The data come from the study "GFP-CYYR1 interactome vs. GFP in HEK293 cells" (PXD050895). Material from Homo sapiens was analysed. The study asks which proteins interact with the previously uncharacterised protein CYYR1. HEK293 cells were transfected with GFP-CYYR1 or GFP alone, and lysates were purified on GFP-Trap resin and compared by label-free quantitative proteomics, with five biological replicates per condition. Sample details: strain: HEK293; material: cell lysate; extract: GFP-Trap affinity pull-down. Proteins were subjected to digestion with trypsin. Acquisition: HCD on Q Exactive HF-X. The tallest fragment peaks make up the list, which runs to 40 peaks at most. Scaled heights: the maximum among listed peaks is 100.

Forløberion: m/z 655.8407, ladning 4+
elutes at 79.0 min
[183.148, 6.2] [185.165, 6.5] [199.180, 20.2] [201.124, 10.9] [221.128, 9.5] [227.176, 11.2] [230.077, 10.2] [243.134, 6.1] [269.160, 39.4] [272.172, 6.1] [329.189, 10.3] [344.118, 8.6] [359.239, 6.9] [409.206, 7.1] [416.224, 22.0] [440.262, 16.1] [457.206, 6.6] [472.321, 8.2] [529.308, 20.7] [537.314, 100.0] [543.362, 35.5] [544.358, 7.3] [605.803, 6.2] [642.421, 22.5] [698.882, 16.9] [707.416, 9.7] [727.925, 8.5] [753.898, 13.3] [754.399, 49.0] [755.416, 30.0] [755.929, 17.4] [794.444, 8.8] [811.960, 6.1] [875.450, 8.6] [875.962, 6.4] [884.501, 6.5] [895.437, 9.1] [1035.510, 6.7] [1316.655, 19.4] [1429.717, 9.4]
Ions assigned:
ion	m/z
a2	199.180
b2	227.176
y2	272.172
y3	329.189
y4	416.224
y5	529.308
b8-H2O	884.501
y17 2+	895.437
Best match: ILTFDQLALDSPKGC(cys)GTVLLSGPR
Probability correct: 30%
Could also be: anything else, probability 70%
Observed mass: 2619.334 Da